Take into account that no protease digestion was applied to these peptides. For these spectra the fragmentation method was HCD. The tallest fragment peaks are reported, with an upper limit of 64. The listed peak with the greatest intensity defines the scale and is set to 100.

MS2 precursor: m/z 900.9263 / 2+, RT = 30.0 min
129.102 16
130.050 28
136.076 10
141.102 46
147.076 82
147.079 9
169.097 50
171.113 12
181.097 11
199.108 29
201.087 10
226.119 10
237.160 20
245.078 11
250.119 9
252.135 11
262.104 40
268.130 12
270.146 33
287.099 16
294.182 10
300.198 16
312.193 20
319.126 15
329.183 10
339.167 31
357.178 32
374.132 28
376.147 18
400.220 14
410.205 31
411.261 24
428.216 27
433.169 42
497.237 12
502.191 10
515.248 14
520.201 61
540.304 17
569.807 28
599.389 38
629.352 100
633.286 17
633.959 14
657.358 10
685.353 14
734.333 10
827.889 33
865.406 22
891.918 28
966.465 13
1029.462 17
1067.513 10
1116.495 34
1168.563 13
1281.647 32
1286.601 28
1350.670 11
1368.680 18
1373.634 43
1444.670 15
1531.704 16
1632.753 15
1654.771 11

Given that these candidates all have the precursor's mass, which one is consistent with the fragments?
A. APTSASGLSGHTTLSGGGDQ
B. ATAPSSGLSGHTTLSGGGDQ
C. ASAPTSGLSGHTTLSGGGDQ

Option A. Number of matched b and y ions: 29 for A, 23 for B and 23 for C.

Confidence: near certain
Annotation: 147.076 y1; 262.104 y2; 319.126 y3; 376.147 y4; 433.169 y5; 520.201 y6; 633.286 y7; 734.333 y8; 1029.462 y11; 1116.495 y12; 1286.601 y14; 1373.634 y15; 1444.670 y16; 1531.704 y17; 1632.753 y18; 865.406 y19^2; 169.097 b2; 270.146 b3; 357.178 b4; 428.216 b5; 515.248 b6; 685.353 b8; 966.465 b11; 1067.513 b12; 1168.563 b13; 1281.647 b14; 1368.680 b15; 1654.771 b19; 827.889 b19^2; 130.050 y1-NH3; 245.078 y2-NH3; 502.191 y6-H2O; 252.135 b3-H2O; 339.167 b4-H2O; 410.205 b5-H2O; 497.237 b6-H2O; 1350.670 b15-H2O; 141.102 a2; 329.183 a4; 400.220 a5; 657.358 a8; 891.918 precursor-H2O^2; 171.113 int GL; 181.097 int PT-H2O; 199.108 int PT; 287.099 int GGGD